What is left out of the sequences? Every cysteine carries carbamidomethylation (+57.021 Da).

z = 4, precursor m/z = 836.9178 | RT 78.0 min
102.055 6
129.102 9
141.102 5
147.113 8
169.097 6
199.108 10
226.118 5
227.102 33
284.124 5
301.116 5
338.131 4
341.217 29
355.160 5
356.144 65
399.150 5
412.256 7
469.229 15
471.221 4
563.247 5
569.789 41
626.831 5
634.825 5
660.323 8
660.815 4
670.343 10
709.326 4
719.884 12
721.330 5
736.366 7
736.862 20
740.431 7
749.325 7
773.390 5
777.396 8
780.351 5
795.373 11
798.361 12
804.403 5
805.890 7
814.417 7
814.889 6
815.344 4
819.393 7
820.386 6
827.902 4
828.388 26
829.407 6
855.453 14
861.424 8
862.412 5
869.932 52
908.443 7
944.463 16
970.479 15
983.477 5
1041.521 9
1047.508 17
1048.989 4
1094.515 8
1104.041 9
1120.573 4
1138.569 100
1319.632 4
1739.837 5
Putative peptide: KLEADKGSDPNIAVDGQPEELPADN(deam)GATVAPPK
How sure: firm
Modified residues: deamidation on N25
Formula: C143H230N38O54
Theoretical neutral mass: 3343.6420 Da
Bonds covered: 16 of 32
Protein: Endolytic murein transglycosylase (pabC, Q1MJ04)
Protein positions: 368-400
Taxon: Rhizobium johnstonii
Fragment matches: imm. E (102.055); y1-H2O (129.102); int. PA-CO (141.102); y1 (147.113); int. PA (169.097); int. PE-CO (199.108); int. QP (226.118); int. PE (227.102); int. PAD (284.124); int. DGQ (301.116); int. PEE-H2O (338.131); y3 (341.217); int. QPE (355.160); int. PEE (356.144); int. PADN(deam) (399.150); y4 (412.256); int. PEEL (469.229); y12^2 (569.789); b12^2 (634.825); b13^2 (670.343); b14^2 (719.884); b21^3 (736.366); y8 (740.431); b15^2 (777.396); y16-NH3^2 (795.373); b16^2 (805.890); y9 (855.453); b17-NH3^2 (861.424); b17^2 (869.932); b9 (944.463); y10 (970.479); b10 (1041.521); b20^2 (1047.508); b21^2 (1104.041); y12-H2O (1120.573); y12 (1138.569)

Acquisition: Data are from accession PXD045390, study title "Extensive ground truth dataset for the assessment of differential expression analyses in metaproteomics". The digest was prepared with trypsin. MS instrument: Orbitrap Exploris 480 | fragmentation: HCD.